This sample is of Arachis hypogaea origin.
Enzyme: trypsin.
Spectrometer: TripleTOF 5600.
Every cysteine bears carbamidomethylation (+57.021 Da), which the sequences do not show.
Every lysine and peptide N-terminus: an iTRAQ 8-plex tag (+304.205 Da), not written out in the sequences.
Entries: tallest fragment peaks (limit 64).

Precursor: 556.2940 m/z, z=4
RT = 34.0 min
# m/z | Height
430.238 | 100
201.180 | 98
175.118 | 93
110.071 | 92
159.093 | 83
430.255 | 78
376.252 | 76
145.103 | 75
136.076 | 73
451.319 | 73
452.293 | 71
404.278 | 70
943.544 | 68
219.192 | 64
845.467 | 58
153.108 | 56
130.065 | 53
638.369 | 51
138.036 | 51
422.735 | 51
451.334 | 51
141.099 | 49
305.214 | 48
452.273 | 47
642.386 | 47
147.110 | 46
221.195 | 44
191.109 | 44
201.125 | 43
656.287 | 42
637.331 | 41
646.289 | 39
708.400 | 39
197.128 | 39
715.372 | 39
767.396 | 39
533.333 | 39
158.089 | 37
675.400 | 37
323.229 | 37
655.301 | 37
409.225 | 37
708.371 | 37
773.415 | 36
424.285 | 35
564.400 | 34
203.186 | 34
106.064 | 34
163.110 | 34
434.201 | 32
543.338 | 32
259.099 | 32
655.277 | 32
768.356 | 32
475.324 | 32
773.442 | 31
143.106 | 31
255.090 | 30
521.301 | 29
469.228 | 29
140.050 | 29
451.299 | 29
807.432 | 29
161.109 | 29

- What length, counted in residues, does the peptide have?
  Residue count: 17.

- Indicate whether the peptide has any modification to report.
  No reportable modification.

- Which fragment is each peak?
  175.118: y(1), 469.228: y(3), 655.277: y(5), 768.356: y(6), 404.278: b(1), 642.386: b(3), 773.415: b(4), 422.735: b(5) 2+, 943.544: b(6), 158.089: y(1)-NH3, 110.071: Imm-H, 136.076: Imm-Y

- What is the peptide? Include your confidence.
  VHTMAVPVVTDLGEMYR (almost certain)